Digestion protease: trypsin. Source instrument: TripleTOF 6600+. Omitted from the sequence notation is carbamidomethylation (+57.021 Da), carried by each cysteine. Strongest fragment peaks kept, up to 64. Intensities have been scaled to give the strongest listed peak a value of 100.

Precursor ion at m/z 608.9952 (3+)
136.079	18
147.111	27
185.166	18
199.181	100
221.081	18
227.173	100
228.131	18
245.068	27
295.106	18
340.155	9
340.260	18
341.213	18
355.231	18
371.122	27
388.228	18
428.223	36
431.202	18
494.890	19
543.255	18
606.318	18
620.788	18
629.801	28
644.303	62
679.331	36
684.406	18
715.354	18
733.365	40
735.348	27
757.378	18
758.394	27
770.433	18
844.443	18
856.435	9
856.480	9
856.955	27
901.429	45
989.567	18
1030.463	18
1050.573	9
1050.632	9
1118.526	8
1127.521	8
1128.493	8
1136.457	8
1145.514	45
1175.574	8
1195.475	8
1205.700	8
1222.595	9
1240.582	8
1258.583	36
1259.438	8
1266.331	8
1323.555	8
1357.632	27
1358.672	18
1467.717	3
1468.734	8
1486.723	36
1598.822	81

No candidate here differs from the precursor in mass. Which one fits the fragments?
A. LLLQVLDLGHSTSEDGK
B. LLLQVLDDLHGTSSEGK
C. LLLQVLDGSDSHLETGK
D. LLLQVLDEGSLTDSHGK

Answer: D

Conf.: firm, 99%
What each peak is: y1 at 147.111, a2 at 199.181, b2 at 227.173, int QV at 228.131, b3 at 340.260, int LLQ at 355.231, y4 at 428.223, y5 at 543.255, y12-18^2 at 620.788, y12^2 at 629.801, y6 at 644.303, y13^2 at 679.331, y7 at 757.378, y16^2 at 856.435, y9 at 901.429, y10 at 1030.463, b10-18 at 1050.573, y11-17 at 1128.493, y11 at 1145.514, y12-18 at 1240.582, y12 at 1258.583, y14-18 at 1467.717, y15 at 1598.822